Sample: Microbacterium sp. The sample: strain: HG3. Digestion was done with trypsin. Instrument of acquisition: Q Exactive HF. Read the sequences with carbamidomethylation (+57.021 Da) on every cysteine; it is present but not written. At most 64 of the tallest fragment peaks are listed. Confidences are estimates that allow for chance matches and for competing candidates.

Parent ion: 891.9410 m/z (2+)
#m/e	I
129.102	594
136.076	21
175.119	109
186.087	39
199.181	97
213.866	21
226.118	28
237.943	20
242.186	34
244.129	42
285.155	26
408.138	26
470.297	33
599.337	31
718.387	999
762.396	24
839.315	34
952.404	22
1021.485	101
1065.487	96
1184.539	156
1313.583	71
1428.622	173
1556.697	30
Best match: ILKDEYMGDPGFLER
Reliability: 99%
Elemental formula: C80H123N19O25S; Mass error: +0.9 ppm; Precursor neutral mass: 1781.867 Da
Peak identities:
136.076	imm(Y)
175.119	y1
199.181	a2
242.186	LK internal
244.129	KD internal
408.138	DEY internal
470.297	b4
599.337	b5
718.387	y6
762.396	b6
1021.485	y9
1065.487	b9
1184.539	y10
1313.583	y11
1428.622	y12
1556.697	y13